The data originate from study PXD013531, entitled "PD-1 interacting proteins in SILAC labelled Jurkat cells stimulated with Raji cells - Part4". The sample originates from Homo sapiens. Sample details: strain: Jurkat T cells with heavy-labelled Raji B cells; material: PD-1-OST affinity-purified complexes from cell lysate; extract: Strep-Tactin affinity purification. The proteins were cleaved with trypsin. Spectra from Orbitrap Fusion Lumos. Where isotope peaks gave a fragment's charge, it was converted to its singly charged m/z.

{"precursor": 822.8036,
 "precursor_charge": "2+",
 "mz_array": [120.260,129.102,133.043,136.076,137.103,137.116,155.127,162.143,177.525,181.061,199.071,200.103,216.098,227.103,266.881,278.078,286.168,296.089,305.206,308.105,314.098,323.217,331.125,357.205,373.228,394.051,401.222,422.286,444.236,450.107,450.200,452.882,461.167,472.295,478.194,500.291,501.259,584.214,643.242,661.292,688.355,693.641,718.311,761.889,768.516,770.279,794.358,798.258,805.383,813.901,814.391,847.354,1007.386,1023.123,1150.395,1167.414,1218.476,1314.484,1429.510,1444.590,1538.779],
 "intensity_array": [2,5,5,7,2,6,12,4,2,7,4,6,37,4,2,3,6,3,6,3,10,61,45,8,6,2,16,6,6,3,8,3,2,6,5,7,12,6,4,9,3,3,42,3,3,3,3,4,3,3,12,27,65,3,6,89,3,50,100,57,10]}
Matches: {"SQDFC[+57.0215]C[+57.0215]EGC[+57.0215]GSAMK[+8.0142]": 0.99}
Modifications: carbamidomethylation on C5, carbamidomethylation on C6, carbamidomethylation on C9 and a heavy SILAC label on K14
Formula: C56[13C]6H97N17[15N]2O25S4
Precursor mass error: -0.1 ppm
Matched intensity: 68%
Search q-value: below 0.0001
Organism: Homo sapiens
Precursor neutral mass: 1643.593 Da
Assignments:
  155.13 y1
  286.17 y2
  357.21 y3
  444.24 y4
  501.26 y5
  661.29 y6
  718.31 y7
  847.35 y8
  1007.39 y9
  1167.41 y10
  584.21 y10^2+
  1314.48 y11
  1429.51 y12
  216.10 b2
  331.13 b3
  478.19 b4
  798.26 b6
  137.12 y1-H2O
  1150.40 y10-NH3
  770.28 y13-H2O^2+
  199.07 b2-NH3
  314.10 b3-NH3
  461.17 b4-NH3
  450.20 a4
  308.11 internal-FC[+57.0215]
  133.04 imm. C(cam)